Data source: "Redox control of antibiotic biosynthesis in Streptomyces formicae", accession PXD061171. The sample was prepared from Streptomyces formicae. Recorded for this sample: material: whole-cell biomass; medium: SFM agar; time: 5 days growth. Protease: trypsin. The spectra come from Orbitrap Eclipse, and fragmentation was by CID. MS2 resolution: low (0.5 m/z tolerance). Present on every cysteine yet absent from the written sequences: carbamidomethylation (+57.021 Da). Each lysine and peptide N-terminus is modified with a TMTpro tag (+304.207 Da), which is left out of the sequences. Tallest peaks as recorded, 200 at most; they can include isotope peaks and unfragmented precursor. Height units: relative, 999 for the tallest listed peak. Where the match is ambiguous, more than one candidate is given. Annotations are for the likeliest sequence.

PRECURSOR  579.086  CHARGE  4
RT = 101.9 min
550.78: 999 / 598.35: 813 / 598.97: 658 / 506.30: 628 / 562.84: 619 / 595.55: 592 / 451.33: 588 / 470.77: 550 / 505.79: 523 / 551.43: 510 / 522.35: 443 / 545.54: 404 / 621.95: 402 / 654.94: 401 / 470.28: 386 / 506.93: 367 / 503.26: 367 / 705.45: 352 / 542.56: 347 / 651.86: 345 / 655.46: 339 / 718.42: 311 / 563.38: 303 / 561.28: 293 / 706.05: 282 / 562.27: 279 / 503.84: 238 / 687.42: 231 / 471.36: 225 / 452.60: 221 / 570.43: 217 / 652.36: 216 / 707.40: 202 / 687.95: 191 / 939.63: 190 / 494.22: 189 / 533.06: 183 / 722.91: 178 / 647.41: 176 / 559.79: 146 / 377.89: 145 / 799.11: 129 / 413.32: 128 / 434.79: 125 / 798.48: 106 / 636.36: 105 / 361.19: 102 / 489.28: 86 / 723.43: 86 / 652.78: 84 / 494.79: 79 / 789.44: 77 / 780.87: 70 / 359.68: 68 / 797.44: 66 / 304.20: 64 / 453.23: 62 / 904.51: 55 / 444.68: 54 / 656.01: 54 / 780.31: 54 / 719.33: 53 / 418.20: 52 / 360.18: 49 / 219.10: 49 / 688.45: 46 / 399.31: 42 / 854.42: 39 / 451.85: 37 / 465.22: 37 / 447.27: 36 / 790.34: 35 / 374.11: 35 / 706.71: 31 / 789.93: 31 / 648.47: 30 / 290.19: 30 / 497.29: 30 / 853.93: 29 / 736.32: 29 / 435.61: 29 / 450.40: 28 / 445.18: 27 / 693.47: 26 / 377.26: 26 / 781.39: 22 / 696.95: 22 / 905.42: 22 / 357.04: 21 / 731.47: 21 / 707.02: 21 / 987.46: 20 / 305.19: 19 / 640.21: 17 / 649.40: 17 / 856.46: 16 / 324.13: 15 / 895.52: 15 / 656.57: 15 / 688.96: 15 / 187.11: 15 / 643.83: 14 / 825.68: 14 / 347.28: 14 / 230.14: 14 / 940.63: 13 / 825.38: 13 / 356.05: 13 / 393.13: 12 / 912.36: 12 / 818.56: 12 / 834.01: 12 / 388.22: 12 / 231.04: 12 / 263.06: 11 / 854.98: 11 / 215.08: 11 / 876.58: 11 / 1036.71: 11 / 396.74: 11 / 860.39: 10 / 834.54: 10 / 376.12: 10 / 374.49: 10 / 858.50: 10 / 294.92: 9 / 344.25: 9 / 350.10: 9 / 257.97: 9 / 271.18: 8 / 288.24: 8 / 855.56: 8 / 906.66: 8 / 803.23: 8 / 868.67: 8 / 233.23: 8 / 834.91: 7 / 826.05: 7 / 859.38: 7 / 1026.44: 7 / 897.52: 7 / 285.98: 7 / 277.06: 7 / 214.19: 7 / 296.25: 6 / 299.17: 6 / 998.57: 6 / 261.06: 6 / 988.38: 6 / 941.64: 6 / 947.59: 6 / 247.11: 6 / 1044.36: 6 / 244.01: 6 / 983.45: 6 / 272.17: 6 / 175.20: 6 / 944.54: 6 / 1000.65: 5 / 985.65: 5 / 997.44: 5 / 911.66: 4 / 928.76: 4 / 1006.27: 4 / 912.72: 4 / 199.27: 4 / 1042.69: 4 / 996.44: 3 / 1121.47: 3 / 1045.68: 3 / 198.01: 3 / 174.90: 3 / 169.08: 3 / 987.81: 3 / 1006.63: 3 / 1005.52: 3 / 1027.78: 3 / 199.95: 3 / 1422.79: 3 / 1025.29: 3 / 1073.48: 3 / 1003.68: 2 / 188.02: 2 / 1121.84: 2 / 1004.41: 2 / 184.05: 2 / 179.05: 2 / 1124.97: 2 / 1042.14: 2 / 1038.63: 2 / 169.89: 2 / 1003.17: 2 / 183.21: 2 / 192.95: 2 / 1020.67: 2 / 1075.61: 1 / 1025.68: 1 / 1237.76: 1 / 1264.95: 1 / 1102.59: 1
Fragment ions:
- 451.33: y1
- 304.20: y2++
- 377.89: y3++
- 413.32: y4++
- 506.30: y6++
- 562.84: y7++
- 598.35: y8++
- 654.94: y9++
- 705.45: y10++
- 798.48: y11++
- 533.06: y11+++
- 447.27: b2
- 647.41: b4
- 718.42: b5
- 904.51: b6
- 559.79: b8++
- 595.55: b9++
- 651.86: b10++
- 687.42: b11++
- 853.93: b14++
- 987.46: b7-H2O
- 470.77: y10+++ or y5++
- 648.47: b4 M+1
- 719.33: b5 M+1
- 905.42: b6 M+1
Shortlist:
1. AAAEAWTLALADAFRK | 0.99
Modified residues: only the fixed ones
Formula: C94[13C]14H171N23[15N]4O28
Calculated monoisotopic mass: 2312.3138 Da
Share of listed intensity explained: 36%
Backbone bonds with an ion: 13 of 15
Protein match: L-fuco-beta-pyranose dehydrogenase (KY5_0904c, A0A291Q2T6)
Position in protein: 163-178
Measured neutral mass: 2312.315 Da
Order not shown by the fragments: A1-A2, A3-E4